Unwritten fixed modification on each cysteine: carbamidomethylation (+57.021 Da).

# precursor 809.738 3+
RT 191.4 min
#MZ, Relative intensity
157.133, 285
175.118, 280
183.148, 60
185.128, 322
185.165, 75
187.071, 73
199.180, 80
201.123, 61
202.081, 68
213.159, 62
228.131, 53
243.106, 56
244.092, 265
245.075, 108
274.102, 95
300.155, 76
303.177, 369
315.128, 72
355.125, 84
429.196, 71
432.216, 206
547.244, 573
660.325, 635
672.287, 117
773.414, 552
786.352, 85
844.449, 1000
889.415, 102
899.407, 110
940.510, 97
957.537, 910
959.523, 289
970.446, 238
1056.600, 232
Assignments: 175.118 y1+; 303.177 y2+; 432.216 y3+; 547.244 y4+; 660.325 y5+; 773.414 y6+; 844.449 y7+; 957.537 y8+; 1056.600 y9+; 185.128 b2+; 300.155 b3+; 429.196 b4+; 672.287 b6+; 899.407 b8+; 970.446 b9+; 940.510 y8-NH3+; 157.133 a2+; 185.165 int VI-CO; 187.071 int AD; 213.159 int VI; 228.131 int LN; 244.092 int DQ; 245.075 int DE; 274.102 int SAD; 315.128 int ADQ
Rank 1: AIDEDQLNASADQVIALIDEQR - 0.50 or AIDEDQLNASADQVIALLDEQR - 0.50
Observed mass: 2426.192 Da

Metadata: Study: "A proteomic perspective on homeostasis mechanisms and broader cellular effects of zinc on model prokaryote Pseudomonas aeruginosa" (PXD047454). organism=Pseudomonas aeruginosa PAO1. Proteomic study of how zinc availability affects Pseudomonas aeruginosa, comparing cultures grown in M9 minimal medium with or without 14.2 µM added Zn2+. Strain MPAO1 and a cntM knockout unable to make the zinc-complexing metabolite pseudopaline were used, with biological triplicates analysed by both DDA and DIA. The sample: material: cells; medium: M9 minimal medium; time: 16 h (mid-log phase). The proteins had been digested by trypsin. Mass spectrometer: Q Exactive.